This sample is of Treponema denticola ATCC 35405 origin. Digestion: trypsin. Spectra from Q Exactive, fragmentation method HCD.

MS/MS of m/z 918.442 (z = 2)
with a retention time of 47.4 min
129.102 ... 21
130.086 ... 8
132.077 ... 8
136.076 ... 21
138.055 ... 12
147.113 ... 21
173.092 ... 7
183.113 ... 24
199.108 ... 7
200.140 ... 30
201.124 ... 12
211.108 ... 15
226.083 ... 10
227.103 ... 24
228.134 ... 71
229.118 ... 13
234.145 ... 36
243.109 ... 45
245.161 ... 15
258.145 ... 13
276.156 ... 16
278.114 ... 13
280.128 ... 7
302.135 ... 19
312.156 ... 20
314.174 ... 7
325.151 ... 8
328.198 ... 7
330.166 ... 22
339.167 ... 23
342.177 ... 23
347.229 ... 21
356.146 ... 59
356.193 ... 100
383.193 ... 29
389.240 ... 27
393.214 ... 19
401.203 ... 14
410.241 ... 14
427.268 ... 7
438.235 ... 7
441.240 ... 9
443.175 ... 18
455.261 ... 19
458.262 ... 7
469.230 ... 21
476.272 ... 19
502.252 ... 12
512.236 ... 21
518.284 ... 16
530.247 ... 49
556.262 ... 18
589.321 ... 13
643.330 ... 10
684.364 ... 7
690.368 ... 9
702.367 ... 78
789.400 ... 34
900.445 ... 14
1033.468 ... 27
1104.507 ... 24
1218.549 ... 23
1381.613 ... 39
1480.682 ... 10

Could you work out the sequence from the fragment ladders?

A neutral mass of 1834.869 Da follows from the precursor at m/z 918.442 with charge 2+.

y-ion ladder, read starting at the C-terminus, from H2O plus a proton (19.018):
y1 147.113: +128.095 = K
y2 234.145: +87.032 = S
y3 347.229: +113.084 = L/I
y4 476.272: +129.043 = E
y6 702.367: +226.095 = a gap (could be E + P, in either order)
y7 789.400: +87.033 = S
y9 1033.468: +244.068 = a gap (could be D + E, in either order)
y10 1104.507: +71.039 = A
y11 1218.549: +114.042 = N
y12 1381.613: +163.064 = Y
y13 1480.682: +99.069 = V
How far from the last y ion to MH+? 355.19 = a gap of unknown composition

b-ion ladder, read starting at the N-terminus, from a single proton (1.007):
b2 228.134: +227.127 = a gap (could be A + R, or L/I + N, or Q + V, in either order)
b3 356.193: +128.059 = Q
b4 455.261: +99.068 = V

These singly charged ions give only part of the sequence: <227.127>QVYNA<244.068>S<226.095>ELSK. Mass does not tell L from I, so L stands for either.

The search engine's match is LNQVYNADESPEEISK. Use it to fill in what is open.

227.127 Da is LN, whose residues add up to 227.127.
244.068 Da is DE, whose residues add up to 244.070.
226.095 Da is PE, whose residues add up to 226.095.
Its calculated mass is 1834.858 Da, and the precursor gives 1834.869.

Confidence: almost certain
Explained peaks: 356.193 [b3], 702.367 [y6], 228.134 [b2], 356.146 [internal PEE], 243.109 [internal NQ], 1381.613 [y12], 234.145 [y2], 789.400 [y7], 200.140 [a2], 1033.468 [y9], 227.103 [internal PE], 183.113 [internal IS-18], 1104.507 [y10], 342.177 [internal NQV], 1218.549 [y11], 339.167 [b3-17], 330.166 [internal EIS], 129.102 [y1-18], 469.230 [internal PEEI], 347.229 [y3], 147.113 [y1], 136.076 [immonium Y], 312.156 [internal EIS-18], 455.261 [b4], 476.272 [y4], 443.175 [internal ESPE], 556.262 [internal PEEIS], 211.108 [b2-17], 278.114 [internal YN], 201.124 [internal IS], 1480.682 [y13], 130.086 [y1-17], 438.235 [b4-17], 199.108 [internal PE-28], 684.364 [y6-18], 458.262 [y4-18], 328.198 [a3], 427.268 [a4]